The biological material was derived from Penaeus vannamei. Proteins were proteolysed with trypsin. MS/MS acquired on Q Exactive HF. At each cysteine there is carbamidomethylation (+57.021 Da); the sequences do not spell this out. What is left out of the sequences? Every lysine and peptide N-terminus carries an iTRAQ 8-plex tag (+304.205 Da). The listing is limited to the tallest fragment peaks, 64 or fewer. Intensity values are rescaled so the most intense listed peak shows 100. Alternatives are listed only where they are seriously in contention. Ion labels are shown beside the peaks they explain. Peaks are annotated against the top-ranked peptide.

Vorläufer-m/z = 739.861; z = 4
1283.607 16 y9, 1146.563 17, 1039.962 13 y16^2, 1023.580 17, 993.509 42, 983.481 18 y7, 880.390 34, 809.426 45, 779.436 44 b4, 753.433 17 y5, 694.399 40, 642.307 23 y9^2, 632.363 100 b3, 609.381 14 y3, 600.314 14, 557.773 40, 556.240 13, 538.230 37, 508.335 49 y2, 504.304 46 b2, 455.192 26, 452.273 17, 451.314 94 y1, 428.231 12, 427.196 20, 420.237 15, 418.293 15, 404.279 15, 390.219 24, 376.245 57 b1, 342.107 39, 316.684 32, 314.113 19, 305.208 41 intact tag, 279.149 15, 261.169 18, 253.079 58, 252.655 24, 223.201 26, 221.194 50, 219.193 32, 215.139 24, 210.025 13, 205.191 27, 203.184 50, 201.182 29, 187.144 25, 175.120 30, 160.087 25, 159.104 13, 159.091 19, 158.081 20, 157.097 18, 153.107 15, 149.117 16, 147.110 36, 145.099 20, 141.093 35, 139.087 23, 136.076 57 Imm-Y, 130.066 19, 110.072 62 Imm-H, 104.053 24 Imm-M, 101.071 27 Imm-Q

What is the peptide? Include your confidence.
AQQFVDMADYTVHYDDGSTGK
ID confidence: very high

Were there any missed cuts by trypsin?
No site was missed.

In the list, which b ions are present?
b1, b2, b3 and b4.

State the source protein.
Neutral ceramidase (C7M84_015850, A0A423U9J7), residues 368 to 388.

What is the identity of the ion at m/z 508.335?
For m/z 508.335, the assignment is y2: the last 2 residues (GK), charge 1+.